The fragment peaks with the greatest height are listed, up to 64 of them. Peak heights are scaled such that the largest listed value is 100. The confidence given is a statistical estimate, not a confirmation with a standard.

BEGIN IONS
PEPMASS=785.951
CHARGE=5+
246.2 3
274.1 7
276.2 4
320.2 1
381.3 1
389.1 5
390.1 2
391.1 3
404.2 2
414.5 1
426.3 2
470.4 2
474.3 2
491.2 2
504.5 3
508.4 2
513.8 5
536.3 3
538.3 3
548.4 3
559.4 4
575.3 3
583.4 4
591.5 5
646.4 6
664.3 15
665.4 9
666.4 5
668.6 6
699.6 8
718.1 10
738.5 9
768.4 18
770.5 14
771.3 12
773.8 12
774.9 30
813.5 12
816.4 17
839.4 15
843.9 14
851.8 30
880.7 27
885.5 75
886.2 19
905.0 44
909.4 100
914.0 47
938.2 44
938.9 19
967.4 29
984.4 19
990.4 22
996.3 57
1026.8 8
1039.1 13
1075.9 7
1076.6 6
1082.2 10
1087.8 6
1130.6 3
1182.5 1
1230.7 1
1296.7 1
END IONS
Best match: SWDFGAFQSSSATDSSMEEIFQHLM[Oxidation]AYHQEASKR selected as M+1 [90%]
Modified residues: oxidation on M25; Monoisotopic mass: 3923.7156 Da; Matched intensity: 48%; Bonds covered: 12 of 33; Protein's organism: Homo sapiens
Peak annotations:
246.2 a2
274.1 b2
389.1 b3
536.3 b4
575.3 b5-H2O
646.4 b6-H2O
664.3 b6
718.1 y6
813.5 y20+++
851.8 y21+++
885.5 y22+++
909.4 y23+++
938.2 y24+++ or y15++
967.4 y25+++
996.3 y26+++
1039.1 y27+++
1130.6 y30+++

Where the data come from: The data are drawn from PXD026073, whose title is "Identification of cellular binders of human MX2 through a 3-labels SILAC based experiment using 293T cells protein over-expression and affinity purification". The sample was sourced from Homo sapiens. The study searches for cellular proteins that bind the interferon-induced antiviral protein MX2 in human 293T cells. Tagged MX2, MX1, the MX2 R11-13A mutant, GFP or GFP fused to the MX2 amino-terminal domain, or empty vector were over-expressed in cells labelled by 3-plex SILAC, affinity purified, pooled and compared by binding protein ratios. Recorded for this sample: strain: 293T; material: cell lysate; extract: streptavidin affinity purification. The proteins were cleaved with trypsin. Spectrometer: LTQ Orbitrap Velos. Low-resolution MS/MS; allow 0.5 m/z on fragment masses.